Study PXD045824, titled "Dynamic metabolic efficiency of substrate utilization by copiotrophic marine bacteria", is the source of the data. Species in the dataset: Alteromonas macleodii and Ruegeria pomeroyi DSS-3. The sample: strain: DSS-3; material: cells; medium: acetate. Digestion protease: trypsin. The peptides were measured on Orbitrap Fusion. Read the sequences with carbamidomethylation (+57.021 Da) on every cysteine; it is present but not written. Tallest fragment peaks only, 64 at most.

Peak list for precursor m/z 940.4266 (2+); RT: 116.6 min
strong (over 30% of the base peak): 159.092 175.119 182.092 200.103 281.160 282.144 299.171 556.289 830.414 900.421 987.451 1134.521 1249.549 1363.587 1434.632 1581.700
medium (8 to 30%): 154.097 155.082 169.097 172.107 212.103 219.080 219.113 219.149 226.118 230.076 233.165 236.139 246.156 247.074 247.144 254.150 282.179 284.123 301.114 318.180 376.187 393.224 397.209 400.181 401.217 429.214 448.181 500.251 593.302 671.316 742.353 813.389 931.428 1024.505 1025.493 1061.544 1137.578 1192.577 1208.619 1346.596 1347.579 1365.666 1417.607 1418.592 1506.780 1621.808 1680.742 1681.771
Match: QAVFANDFSSAADYFAR
Posterior probability: 0.90
Modified residues: none | Molecular formula: C85H118N22O27 | Theoretical neutral mass: 1878.8537 Da | Mass error: -8.0 ppm | Cleavages seen: 15 of 16 | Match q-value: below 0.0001 | Protein: TPR domain protein (SPO0317, Q5LX99) | Location: 77-93 | Taxon: Ruegeria pomeroyi | Order not shown by the fragments: Q1-A2
Marked peaks: y1 175.119, y2 246.156, y3 393.224, y4 556.289, y5 671.316, y6 742.353, y7 813.389, y8 900.421, y9 987.451, y10 1134.521, y11 1249.549, y12 1363.587, y13 1434.632, y14 1581.700, b2 200.103, b3 299.171, y13-NH3 1417.607, b2-H2O 182.092, b3-H2O 281.160, b3-NH3 282.144, b4-NH3 429.214, b5-NH3 500.251, a2 172.107, precursor-H2O²⁺ 931.428, internal FA 219.113, internal VF-CO 219.149, internal ND 230.076, internal VF 247.144, internal AND 301.114, internal AVF 318.180, internal FAND 448.181